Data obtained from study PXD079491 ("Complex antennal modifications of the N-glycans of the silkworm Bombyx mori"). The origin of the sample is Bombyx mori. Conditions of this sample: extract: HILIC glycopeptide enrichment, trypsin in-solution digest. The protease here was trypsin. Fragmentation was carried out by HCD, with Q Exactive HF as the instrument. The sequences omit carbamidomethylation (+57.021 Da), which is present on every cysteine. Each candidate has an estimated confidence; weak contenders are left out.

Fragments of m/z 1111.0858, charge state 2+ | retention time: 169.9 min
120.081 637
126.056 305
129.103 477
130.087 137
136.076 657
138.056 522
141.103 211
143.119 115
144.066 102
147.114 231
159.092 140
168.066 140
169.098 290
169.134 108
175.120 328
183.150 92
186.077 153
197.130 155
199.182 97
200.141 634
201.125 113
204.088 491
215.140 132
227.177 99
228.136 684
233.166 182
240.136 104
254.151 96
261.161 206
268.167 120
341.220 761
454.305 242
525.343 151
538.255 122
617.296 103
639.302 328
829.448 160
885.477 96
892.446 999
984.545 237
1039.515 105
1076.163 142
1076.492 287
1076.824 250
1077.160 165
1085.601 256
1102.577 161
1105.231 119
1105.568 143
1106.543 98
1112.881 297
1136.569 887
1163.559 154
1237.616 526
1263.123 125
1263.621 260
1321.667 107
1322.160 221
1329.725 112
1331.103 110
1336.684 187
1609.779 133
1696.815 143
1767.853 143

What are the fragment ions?
y8 (892.446), y10 (1136.569), b3 (341.220), b2 (228.136), imm. F (120.081), a2 (200.141), y11 (1237.616), y1-18 (129.103), y5 (639.302), b4 (454.305), b10 (984.545), y1 (147.114), y12 (1336.684), b5 (525.343), y16 (1696.815), y17 (1767.853), y1-17 (130.087), y15 (1609.779), y4 (538.255), VT internal (201.125), y9 (1039.515), PGVTFD internal (617.296), IL internal (227.177), IL-28 internal (199.182), b9 (885.477), PGV internal (254.151)

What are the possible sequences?
NILIASGSEVTPFPGVTFDEK
ID confidence: 99%

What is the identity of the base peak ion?
The annotation at m/z 892.446 is y8, which stands for the last 8 residues (PGVTFDEK), charge 1+.

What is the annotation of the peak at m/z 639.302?
m/z 639.302 is y5: the last 5 residues (TFDEK), charge 1+.